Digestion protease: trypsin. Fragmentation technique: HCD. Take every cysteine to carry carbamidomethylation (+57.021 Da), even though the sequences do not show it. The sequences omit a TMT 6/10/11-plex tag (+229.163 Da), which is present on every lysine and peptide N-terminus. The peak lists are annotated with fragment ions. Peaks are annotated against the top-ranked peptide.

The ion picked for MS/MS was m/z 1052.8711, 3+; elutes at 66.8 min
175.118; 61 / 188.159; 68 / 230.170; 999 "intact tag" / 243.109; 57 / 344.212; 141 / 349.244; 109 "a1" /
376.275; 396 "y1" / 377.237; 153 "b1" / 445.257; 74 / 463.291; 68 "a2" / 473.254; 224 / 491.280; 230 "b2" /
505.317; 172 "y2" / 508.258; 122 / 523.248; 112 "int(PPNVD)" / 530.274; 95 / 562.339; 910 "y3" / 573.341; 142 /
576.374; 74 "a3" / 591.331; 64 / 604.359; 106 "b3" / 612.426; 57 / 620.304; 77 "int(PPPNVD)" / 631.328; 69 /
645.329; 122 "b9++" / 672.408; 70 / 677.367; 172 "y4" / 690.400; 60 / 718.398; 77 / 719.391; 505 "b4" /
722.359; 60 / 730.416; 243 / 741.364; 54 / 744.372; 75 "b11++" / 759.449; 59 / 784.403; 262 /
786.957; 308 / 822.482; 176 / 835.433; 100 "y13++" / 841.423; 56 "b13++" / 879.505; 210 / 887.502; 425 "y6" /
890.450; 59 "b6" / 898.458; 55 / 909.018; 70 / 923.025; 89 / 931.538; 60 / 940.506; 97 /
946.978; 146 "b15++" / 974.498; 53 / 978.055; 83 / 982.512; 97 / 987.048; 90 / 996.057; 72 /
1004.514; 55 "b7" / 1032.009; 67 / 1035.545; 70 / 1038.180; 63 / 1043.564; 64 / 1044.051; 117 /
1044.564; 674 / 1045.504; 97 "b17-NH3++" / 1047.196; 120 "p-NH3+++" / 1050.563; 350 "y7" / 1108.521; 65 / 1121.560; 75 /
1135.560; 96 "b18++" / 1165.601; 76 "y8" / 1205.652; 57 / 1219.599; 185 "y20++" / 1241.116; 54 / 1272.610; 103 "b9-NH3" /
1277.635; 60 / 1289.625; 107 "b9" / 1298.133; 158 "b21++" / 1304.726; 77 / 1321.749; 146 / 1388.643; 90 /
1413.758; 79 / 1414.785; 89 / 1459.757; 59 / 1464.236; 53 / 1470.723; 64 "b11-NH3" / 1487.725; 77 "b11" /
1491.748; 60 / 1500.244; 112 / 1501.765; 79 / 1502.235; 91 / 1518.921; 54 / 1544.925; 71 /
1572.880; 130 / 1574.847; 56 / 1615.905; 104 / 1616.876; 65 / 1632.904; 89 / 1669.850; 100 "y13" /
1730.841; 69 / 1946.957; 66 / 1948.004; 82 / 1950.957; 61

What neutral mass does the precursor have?
3155.591 Da. Working: subtract the proton mass 1.00728 from the m/z, then multiply by 3.

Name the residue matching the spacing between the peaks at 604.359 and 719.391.
Delta = 115.032; match: aspartate (D) (residue mass 115.027).

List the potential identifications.
1. FNIDGNNERPTPPPNVDYPLDGEK (firm)

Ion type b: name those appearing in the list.
b1, b2, b3, b4, b6, b7, b9, b11, b13, b15, b18 and b21.

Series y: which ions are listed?
y1, y2, y3, y4, y6, y7, y8, y13 and y20.

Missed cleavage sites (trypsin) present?
Missed sites: 0.

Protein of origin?
Actin-related protein 10 (Actr10, Q9QZB7, Mus musculus), residues 231 to 254.